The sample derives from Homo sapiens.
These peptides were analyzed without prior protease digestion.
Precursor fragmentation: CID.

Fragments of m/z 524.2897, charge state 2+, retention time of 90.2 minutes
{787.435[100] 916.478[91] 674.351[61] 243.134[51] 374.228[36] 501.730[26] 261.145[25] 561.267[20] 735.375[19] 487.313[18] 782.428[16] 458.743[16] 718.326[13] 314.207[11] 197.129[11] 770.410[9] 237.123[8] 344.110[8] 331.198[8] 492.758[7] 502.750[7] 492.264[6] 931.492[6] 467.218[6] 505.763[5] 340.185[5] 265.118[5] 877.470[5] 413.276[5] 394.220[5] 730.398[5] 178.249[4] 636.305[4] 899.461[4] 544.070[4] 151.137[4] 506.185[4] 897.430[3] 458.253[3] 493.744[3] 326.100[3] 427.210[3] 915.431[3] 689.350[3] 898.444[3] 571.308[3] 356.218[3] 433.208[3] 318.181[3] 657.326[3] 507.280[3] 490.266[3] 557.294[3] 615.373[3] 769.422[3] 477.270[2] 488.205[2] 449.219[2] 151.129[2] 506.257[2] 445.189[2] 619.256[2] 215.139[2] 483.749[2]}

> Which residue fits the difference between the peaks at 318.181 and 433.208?
For a gap of 115.027, the match is aspartate (D), with residue mass 115.027.

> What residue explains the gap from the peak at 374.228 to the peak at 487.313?
They sit 113.085 apart, and that matches leucine or isoleucine (L/I) (residue mass 113.084).

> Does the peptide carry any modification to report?
No, nothing to report.

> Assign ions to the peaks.
261.145 y2 | 374.228 y3 | 487.313 y4 | 615.373 y5 | 730.398 y6 | 877.470 y7 | 318.181 b3 | 433.208 b4 | 561.267 b5 | 674.351 b6 | 787.435 b7 | 916.478 b8 | 243.134 y2-18 | 356.218 y3-18 | 657.326 b6-17 | 769.422 b7-18 | 770.410 b7-17

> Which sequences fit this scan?
1. AVFDQIIEL (almost certain)

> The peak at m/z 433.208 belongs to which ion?
m/z 433.208 corresponds to b4, i.e. the first 4 residues (AVFD), charge 1+.

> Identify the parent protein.
Gamma-tubulin complex component 3 (TUBGCP3, Q96CW5), residues 777 to 785.

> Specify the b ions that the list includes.
b3, b4, b5, b6, b7 and b8.